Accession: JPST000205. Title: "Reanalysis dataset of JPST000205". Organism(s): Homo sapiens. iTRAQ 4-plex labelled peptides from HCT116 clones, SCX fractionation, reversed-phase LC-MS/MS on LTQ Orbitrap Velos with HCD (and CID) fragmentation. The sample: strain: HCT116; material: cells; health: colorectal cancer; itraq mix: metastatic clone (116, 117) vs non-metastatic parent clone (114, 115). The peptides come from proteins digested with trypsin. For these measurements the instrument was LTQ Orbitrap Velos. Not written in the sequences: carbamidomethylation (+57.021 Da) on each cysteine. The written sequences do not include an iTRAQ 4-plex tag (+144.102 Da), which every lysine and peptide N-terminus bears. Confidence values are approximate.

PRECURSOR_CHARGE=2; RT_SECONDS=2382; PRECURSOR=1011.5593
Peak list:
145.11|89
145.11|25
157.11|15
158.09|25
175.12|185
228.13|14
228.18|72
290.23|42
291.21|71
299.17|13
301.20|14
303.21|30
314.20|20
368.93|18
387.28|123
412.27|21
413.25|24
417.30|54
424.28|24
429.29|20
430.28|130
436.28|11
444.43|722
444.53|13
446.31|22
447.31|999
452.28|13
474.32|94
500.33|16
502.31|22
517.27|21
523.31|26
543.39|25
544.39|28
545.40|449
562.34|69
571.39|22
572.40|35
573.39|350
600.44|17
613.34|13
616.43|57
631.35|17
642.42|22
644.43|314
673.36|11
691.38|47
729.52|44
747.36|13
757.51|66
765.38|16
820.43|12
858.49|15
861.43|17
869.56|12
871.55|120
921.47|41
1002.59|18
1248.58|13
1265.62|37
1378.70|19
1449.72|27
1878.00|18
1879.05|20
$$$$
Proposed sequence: KGVAINMVTEEDKR (prob. 0.90)
Formula: C78[13C]9H152N23[15N]3O26S
Cleavages seen: 13 of 13
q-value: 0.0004
Protein match: Eukaryotic initiation factor 4A-I (EIF4A1, P60842)
Residues: 369-382
Protein's organism: Homo sapiens
Measured neutral mass: 2021.104 Da
Residues whose order the peaks leave open: none
Fragment matches: 175.12 y1, 447.31 y2, 562.34 y3, 691.38 y4, 820.43 y5, 921.47 y6, 1265.62 y9, 1378.70 y10, 417.30 b1, 474.32 b2, 573.39 b3, 644.43 b4, 757.51 b5, 871.55 b6, 1002.59 b7, 157.11 y1-18, 158.09 y1-17, 430.28 y2-17, 1248.58 y9-17, 545.40 a3, 616.43 a4, 729.52 a5, 228.13 int IN, 299.17 int AIN, 517.27 int EDK, 145.11 tag ion